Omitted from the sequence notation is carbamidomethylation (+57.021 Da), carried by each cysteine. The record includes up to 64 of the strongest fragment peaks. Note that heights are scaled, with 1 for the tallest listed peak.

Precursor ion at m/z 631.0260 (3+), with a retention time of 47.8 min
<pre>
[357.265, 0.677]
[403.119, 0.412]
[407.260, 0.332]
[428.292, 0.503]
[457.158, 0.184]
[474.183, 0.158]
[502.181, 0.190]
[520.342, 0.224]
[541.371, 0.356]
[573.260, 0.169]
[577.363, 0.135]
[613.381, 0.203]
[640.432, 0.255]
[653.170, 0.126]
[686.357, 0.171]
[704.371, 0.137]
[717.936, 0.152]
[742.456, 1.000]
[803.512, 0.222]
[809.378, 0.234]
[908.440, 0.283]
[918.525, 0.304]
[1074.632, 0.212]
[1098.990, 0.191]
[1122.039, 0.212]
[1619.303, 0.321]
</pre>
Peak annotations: {"y4": 428.292, "y5 +I": 541.371, "y7 +YV": 803.512, "y8 +D": 918.525, "y10 +GV": 1074.632, "b6": 704.371, "b6-H2O": 686.357}
Peptide call: QDLFSLLGVDYVIAPLK, probable
Molecular formula: C90H143N19O25; Precursor mass error: +3.1 ppm; Share of listed intensity explained: 26%; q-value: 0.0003; Neutral mass: 1890.056 Da; Order not fixed by the main ion series: Q1-L6, G8-V9, Y11-V12, A14-K17

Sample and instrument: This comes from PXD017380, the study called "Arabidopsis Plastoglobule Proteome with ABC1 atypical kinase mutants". The sample was taken from Arabidopsis thaliana. Sample details: strain: Col-0; time: 2.5 weeks growth; medium: soil, 16 hour photoperiod. Proteins were digested with trypsin. Mass spectrometer used: Q Exactive.